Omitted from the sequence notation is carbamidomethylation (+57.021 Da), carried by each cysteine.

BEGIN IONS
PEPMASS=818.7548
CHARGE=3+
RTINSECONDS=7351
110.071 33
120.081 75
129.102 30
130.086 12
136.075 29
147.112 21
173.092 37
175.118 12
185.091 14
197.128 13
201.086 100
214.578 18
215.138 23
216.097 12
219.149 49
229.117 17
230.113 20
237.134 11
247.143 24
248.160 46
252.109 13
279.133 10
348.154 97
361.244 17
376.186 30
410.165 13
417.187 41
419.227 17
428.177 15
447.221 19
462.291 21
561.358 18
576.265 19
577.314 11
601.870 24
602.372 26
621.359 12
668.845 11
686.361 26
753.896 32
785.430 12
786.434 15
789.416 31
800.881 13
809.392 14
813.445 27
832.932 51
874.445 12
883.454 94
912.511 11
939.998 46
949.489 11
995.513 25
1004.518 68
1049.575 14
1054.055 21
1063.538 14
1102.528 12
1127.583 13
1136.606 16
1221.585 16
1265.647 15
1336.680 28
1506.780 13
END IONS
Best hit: AEFVEITSAGLAESHVHDVTITK (confidence 99%)
Intensity explained: 77%
Bonds covered: 19 of 22
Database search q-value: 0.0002
Neutral mass: 2453.243 Da
Fragment ions:
Imm-H: 110.071
Imm-F: 120.081
y1-H2O: 129.102
y1-NH3: 130.086
y1: 147.112
a2: 173.092
internal-IT-H2O: 197.128
b2: 201.086
internal-IT: 215.138
internal-SAG: 216.097
internal-FV-CO: 219.149
internal-VE: 229.117
internal-HV: 237.134
internal-FV: 247.143
y2: 248.160
b3: 348.154
y3: 361.244
internal-EFV: 376.186
a4: 419.227
b4: 447.221
y4: 462.291
y5: 561.358
b5: 576.265
y12^2: 668.845
y14^2: 753.896
y15^2: 789.416
y7: 813.445
y16^2: 832.932
y17-H2O^2: 874.445
y17^2: 883.454
y8: 912.511
y18^2: 939.998
y19-H2O^2: 995.513
y19^2: 1004.518
y9: 1049.575
y20^2: 1054.055
y21^2: 1127.583
y10: 1136.606
y11: 1265.647
y12: 1336.680
y14: 1506.780

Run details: Proteolytic enzyme: trypsin.